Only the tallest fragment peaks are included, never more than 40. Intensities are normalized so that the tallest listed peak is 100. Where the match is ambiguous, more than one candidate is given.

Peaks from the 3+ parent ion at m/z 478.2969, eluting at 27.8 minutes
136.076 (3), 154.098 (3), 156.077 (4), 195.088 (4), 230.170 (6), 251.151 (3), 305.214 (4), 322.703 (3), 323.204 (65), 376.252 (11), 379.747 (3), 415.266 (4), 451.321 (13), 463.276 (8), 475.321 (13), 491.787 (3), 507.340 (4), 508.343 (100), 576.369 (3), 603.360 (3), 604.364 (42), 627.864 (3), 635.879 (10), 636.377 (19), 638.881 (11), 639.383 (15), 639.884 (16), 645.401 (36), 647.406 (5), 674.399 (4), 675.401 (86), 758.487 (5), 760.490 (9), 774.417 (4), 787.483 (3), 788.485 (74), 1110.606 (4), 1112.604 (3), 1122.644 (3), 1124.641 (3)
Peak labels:
y1 451.321
y2 508.343
y3 645.401
y3++ 323.204
y4 758.487
y4++ 379.747
y5++ 415.266
b1 376.252
b2 475.321
b3 604.364
b4 675.401
b5 788.485
b6++ 463.276
b7++ 491.787
a3 576.369
a4 647.406
a5 760.490
HG internal 195.088
LH internal 251.151
tag ion 305.214
Peptide: (+304.21)-AVEALHGK(+304.21)
Certainty: 99%
PTMs: a TMTpro tag on the N-terminus and a TMTpro tag on K8; Molecular formula: C52[13C]14H111N13[15N]4O17; Theoretical neutral mass: 1431.8695 Da; Mass error: -0.4 ppm; From protein: Synapsin-1 (Syn1, O88935); Protein positions: 371-378; Termini: one end was not made by the enzyme; Order not fixed by the main ion series: none

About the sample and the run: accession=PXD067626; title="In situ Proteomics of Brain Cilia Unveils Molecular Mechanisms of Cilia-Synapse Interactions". The sample is from Mus musculus. Recorded for this sample: extract: streptavidin-enriched biotinylated proteins; fraction: fraction 6. Protease for the digest: trypsin. Fragmentation mode: HCD.